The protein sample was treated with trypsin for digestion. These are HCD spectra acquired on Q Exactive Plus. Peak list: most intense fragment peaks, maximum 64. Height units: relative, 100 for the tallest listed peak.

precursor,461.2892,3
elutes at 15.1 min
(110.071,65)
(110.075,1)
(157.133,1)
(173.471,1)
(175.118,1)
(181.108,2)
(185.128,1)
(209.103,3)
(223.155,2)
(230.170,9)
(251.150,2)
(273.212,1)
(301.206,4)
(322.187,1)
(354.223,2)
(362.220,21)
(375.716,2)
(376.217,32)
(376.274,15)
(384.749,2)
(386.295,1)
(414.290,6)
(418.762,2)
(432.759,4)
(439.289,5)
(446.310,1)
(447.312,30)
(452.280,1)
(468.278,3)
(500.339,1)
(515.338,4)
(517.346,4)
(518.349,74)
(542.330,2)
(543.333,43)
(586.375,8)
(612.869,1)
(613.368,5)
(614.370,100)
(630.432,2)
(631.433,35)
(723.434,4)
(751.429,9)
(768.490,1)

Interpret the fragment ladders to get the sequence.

With m/z 461.2892 and charge 3+, the precursor has a neutral mass of 1380.846 Da.

With water plus a proton (19.018) as the starting point, the y ladder from the C-terminus reads:
y1 376.274: +357.256 = K(+229.16)
y2 447.312: +71.038 = A
y3 518.349: +71.037 = A
y4 631.433: +113.084 = L/I
y5 768.490: +137.057 = H
Delta (MH+ - last y): 613.36 = an unassigned stretch

Beginning at a proton (1.007), read the b ions from the N-terminus:
b1 301.206: +300.199 = A with the terminal +229.16
b2 414.290: +113.084 = L/I
b3 543.333: +129.043 = E
b4 614.370: +71.037 = A
b5 751.429: +137.059 = H

This spectrum was matched to [+229.1629]-ALEAHLAAK[+229.1629], which has a computed mass of 1380.849 Da. The mass differences alone cannot distinguish L from I.

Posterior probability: 99%
Matched peaks:
| m/z | ion |
|---|---|
| 110.07 | immonium H |
| 157.13 | internal LA-CO |
| 181.11 | internal AH-CO |
| 185.13 | internal LA |
| 209.10 | internal AH |
| 223.16 | internal HL-CO |
| 230.17 | intact tag |
| 251.15 | internal HL |
| 273.21 | a1 |
| 301.21 | b1 |
| 322.19 | internal AHL |
| 376.22 | b5++ |
| 376.27 | y1 |
| 384.75 | y5++ |
| 386.30 | a2 |
| 414.29 | b2 |
| 432.76 | b6++ |
| 447.31 | y2 |
| 468.28 | b7++ |
| 500.34 | y3-H2O |
| 515.34 | a3 |
| 518.35 | y3 |
| 543.33 | b3 |
| 586.38 | a4 |
| 614.37 | b4 |
| 631.43 | y4 |
| 723.43 | a5 |
| 751.43 | b5 |
| 768.49 | y5 |